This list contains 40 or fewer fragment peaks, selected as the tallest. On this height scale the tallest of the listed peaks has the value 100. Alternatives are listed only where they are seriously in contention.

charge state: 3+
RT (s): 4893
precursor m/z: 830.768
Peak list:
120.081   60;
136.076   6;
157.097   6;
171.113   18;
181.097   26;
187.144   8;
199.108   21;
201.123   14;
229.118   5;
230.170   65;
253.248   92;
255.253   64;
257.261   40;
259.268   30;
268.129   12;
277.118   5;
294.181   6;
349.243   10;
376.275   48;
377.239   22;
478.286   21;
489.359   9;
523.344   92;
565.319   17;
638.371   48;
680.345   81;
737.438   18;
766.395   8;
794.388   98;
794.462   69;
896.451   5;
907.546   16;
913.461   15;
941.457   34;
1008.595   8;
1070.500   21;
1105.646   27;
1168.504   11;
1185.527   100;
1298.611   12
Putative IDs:
1. (+229.16)-FTSDNFEDLSPTIGVDFK(+229.16) | 99%
Modified residues: a TMT 6/10/11-plex tag on the N-terminus and a TMT 6/10/11-plex tag on K18
Formula: C108[13C]8H174N22[15N]2O36
Monoisotopic mass: 2489.2732 Da
Intensity explained: 79%
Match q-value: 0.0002
Source protein: Ras- protein rabc1 (KIW84_061139, A0A9D4W255)
Order not fixed by the main ion series: none
Matched peaks: 376.275 y1 +K(+229.16) | 523.344 y2 +F | 638.371 y3 +D | 737.438 y4 +V | 794.462 y5 +G | 907.546 y6 +I | 1008.595 y7 +T | 1105.646 y8 +P | 377.239 b1 +(+229.16)-F | 478.286 b2 +T | 565.319 b3 +S | 680.345 b4 +D | 794.388 b5 +N | 941.457 b6 +F | 1070.500 b7 +E | 1185.527 b8 +D | 1298.611 b9 +L | 1168.504 b8-NH3 | 349.243 a1 | 766.395 a5 | 913.461 a6 | 157.097 int. GV | 171.113 int. IG | 181.097 int. PT-H2O | 199.108 int. PT | 201.123 int. LS | 229.118 int. DL | 277.118 int. FE | 120.081 Imm-F | 230.170 intact tag

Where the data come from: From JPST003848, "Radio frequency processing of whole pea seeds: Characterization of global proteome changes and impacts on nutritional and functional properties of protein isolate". The material is from Lathyrus oleraceus subsp. oleraceus. Recorded for this sample: material: seed protein isolate. Digestion enzyme: trypsin. Note that the instrument was Q Exactive.